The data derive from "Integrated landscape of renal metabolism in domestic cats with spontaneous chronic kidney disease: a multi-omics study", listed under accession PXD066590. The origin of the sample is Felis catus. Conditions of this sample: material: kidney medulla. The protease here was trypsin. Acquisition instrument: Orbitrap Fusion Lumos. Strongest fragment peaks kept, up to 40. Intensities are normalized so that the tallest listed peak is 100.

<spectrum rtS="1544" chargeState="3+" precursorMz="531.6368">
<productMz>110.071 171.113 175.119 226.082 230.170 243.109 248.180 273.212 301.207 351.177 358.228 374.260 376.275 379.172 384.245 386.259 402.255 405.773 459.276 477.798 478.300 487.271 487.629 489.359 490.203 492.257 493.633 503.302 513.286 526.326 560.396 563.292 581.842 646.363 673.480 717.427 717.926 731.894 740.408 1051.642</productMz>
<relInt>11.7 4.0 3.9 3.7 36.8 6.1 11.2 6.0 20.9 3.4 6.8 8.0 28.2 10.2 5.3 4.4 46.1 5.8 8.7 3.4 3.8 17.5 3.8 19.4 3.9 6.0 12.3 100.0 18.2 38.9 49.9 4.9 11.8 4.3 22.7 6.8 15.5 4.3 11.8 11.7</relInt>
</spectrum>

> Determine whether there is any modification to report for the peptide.
Yes. What should be reported: a TMT 6/10/11-plex tag on K13.

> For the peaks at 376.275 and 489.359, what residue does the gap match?
The gap comes to 113.084. The residue that fits is leucine or isoleucine (L/I), residue mass 113.084.

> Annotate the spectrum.
376.275	y1+
489.359	y2+
560.396	y3+
673.480	y4+
405.773	y5++
477.798	y7++
1051.642	y8+
526.326	y8++
740.408	y12++
171.113	b2+
581.842	y9-H2O++
646.363	y10-NH3++
731.894	y12-NH3++
379.172	int PSGH
492.257	int PSGHI
563.292	int PSGHIA
110.071	Imm-H
230.170	tag ion
478.300	y7++ isotope

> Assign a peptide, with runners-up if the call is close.
LGNQEPSGHIALK(+229.16)
Estimated confidence: 99%